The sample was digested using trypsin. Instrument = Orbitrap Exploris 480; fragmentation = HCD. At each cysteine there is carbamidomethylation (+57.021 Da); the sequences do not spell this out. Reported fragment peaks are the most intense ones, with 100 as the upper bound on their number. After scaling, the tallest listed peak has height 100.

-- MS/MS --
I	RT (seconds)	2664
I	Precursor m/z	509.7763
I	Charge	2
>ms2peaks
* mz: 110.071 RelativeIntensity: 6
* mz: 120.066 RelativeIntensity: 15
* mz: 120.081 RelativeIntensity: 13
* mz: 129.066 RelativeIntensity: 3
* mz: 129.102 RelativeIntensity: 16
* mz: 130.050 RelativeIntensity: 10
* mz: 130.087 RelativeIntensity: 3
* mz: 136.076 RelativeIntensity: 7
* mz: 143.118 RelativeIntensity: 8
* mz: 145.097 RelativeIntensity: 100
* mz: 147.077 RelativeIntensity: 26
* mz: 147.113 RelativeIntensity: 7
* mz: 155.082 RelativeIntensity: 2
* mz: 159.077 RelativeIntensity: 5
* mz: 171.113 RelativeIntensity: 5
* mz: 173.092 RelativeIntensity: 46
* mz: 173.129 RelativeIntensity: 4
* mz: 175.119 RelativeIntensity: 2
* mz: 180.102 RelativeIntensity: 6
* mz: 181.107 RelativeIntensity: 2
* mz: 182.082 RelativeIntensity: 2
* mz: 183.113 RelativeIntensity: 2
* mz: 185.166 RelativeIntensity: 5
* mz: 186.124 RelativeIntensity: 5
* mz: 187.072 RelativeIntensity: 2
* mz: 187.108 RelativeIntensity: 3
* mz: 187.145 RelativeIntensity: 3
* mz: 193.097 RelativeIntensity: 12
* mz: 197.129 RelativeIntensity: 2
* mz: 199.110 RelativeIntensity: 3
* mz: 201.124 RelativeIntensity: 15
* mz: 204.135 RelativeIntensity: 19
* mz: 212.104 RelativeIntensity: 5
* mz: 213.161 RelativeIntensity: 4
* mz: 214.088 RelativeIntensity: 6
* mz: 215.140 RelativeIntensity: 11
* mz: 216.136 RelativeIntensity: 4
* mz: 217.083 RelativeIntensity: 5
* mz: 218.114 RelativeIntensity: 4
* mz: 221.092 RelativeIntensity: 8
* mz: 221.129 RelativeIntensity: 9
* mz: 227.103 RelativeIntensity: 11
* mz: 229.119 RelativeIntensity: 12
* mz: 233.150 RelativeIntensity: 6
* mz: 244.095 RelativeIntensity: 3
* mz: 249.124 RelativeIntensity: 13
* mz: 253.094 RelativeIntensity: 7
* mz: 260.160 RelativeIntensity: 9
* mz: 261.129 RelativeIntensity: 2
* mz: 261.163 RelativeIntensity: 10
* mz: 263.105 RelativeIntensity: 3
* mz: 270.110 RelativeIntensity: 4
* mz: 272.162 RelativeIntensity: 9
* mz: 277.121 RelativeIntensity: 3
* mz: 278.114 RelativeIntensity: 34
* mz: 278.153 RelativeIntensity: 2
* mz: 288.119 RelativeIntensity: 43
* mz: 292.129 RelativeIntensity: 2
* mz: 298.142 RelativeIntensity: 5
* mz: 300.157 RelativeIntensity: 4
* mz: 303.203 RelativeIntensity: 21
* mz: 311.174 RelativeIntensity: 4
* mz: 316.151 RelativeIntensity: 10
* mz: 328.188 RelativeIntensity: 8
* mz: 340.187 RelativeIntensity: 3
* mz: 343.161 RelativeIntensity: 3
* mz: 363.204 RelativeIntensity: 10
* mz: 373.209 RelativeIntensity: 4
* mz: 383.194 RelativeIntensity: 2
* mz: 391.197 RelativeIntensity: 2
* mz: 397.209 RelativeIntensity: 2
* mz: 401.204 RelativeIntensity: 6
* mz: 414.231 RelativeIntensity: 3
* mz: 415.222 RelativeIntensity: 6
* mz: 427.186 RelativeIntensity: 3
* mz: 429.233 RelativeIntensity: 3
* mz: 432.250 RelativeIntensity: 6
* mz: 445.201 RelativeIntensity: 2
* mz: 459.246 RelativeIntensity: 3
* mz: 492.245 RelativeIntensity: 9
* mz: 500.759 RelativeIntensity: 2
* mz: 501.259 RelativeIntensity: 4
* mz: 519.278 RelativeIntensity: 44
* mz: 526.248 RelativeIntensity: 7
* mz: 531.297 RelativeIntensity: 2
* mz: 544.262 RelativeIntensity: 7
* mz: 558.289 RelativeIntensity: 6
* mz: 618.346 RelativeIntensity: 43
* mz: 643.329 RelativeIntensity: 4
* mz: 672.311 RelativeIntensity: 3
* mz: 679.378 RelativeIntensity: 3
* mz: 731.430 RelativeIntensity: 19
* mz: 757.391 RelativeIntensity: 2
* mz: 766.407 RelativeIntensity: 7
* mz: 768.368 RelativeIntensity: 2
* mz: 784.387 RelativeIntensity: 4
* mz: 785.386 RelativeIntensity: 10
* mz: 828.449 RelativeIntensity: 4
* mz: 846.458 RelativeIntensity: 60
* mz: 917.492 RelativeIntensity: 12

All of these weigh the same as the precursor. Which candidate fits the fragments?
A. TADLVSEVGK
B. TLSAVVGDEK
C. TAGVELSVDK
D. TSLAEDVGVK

A = TADLVSEVGK. Counting the matched b and y ions gives 12 for A, 5 for B, 5 for C and 5 for D.

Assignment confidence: firm, 99%
Assignments: 129.10 y1-H2O | 130.09 y1-NH3 | 145.10 a2 | 147.11 y1 | 155.08 b2-H2O | 159.08 internal AD-CO | 173.09 b2 | 185.17 internal LV-CO | 186.12 y2-H2O | 187.07 internal AD | 187.11 y2-NH3 | 201.12 internal DL-CO | 204.14 y2 | 213.16 internal LV | 217.08 internal SE | 229.12 internal DL | 270.11 b3-H2O | 288.12 b3 | 298.14 internal VSE-H2O | 300.16 internal ADL | 303.20 y3 | 316.15 internal VSE | 328.19 internal DLV | 373.21 a4 | 383.19 b4-H2O | 401.20 b4 | 414.23 y4-H2O | 415.22 y4-NH3 | 429.23 internal LVSE | 432.25 y4 | 501.26 precursor-NH3²⁺ | 519.28 y5 | 618.35 y6 | 731.43 y7 | 828.45 y8-H2O | 846.46 y8 | 917.49 y9